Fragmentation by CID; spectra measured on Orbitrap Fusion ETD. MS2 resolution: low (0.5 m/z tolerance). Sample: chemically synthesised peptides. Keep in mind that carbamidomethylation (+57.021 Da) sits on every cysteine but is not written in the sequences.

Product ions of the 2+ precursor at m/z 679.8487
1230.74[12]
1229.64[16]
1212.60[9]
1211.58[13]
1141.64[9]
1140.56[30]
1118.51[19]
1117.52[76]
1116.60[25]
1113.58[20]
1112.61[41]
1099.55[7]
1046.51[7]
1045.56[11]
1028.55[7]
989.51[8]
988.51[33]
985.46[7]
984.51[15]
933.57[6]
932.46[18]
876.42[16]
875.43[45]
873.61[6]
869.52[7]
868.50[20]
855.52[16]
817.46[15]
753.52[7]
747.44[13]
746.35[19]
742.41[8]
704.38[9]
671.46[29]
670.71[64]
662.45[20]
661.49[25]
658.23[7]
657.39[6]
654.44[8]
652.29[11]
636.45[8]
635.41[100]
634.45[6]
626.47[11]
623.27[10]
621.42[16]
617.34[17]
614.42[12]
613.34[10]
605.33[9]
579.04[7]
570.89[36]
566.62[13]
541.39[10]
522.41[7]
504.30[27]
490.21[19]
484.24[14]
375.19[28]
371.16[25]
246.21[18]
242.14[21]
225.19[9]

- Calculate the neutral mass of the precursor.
  M = (m/z − 1.00728) × 2 = 1357.683 Da.

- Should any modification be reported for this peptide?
  No, none to report.

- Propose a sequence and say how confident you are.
  1. LQEIEELEREA [0.99]

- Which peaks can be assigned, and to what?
  b10++ at 635.41, y9 at 1117.52, precursor-H2O++ at 670.71, y7 at 875.43, a9 at 1112.61, b9++ at 570.89, y8 at 988.51, b9 at 1140.56, y3 at 375.19, y4 at 504.30, b3 at 371.16, b2 at 242.14, y9 13C at 1118.51, y6 at 746.35, y5 at 617.34, y7 13C at 876.42, b7 at 855.52, b8 at 984.51, b4 at 484.24, y10++ at 623.27, b5 at 613.34, b2-NH3 at 225.19, b9 13C at 1141.64, y8 13C at 989.51, b6 at 742.41, y9-H2O at 1099.55, b8 13C at 985.46

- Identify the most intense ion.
  The ion observed at m/z 635.41 is b10++. It represents the first 10 residues (LQEIEELERE), charge 2+.